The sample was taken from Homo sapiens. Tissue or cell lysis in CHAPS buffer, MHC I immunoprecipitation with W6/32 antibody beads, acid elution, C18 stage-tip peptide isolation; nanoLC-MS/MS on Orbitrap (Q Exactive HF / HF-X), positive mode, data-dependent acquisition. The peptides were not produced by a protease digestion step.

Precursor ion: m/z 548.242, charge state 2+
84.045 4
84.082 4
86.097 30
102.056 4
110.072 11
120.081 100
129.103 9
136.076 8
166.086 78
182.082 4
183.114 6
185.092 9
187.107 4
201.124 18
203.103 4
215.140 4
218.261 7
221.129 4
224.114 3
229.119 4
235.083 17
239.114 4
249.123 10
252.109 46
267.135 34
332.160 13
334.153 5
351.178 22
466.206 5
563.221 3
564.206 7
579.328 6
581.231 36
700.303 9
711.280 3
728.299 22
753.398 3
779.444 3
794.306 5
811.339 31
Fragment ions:
ion	m/z
imm(H)	110.072
imm(F)	120.081
y1	166.086
internal TT-18	185.092
internal TT	203.103
a2	224.114
b2-17	235.083
y2-18	249.123
b2	252.109
y2	267.135
b3-17	334.153
b3	351.178
b4	466.206
b5-18	563.221
b5-17	564.206
b5	581.231
a6	700.303
b6-17	711.280
b6	728.299
b7-18	811.339
Proposed sequence: NHVDDFTTF [0.99]
Monoisotopic mass: 1094.4669 Da | Share of listed intensity explained: 76% | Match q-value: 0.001 | Source protein: Endothelin-1 receptor (EDNRA, P25101) | Protein positions: 32-40 | Protein's organism: Homo sapiens